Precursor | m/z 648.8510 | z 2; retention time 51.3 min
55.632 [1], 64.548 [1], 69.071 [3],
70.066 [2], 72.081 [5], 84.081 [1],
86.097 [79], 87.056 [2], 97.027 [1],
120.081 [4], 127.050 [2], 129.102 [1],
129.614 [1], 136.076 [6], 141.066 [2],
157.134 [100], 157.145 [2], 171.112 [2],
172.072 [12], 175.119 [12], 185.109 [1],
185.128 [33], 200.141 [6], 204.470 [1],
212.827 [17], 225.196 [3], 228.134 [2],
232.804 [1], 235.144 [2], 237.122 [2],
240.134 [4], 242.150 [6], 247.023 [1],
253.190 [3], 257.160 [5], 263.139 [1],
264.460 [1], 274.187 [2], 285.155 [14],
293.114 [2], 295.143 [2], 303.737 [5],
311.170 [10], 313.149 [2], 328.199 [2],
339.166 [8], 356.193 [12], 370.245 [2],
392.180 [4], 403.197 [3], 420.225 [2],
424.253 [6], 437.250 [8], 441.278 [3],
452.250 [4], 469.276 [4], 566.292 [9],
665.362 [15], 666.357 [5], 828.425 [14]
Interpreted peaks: 175.119 is y1, 274.187 is y2, 437.250 is y3, 566.292 is y4, 665.362 is y5, 828.425 is y6, 185.128 is b2, 242.150 is b3, 356.193 is b4, 469.276 is b5, 257.160 is y2-NH3, 420.225 is y3-NH3, 339.166 is b4-NH3, 452.250 is b5-NH3, 157.134 is a2, 328.199 is a4, 441.278 is a5, 171.112 is int IG, 172.072 is int GN, 200.141 is int NI-CO, 228.134 is int NI, 235.144 is int YV-CO, 263.139 is int YV, 285.155 is int IGN, 293.114 is int EY, 392.180 is int YVE, 72.081 is Imm-V, 86.097 is Imm-L/I, 87.056 is Imm-N, 136.076 is Imm-Y
ID: AIGNIYVEYVR - very high, 99%
Modifications: none; Error: +0.0 ppm; Backbone bonds with an ion: 9 of 10; Residues whose order the peaks leave open: A1-I2

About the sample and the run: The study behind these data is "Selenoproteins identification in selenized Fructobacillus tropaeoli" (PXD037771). Organism: Fructobacillus tropaeoli. The peptides come from proteins digested with trypsin. Data were collected with HCD fragmentation on Q Exactive HF.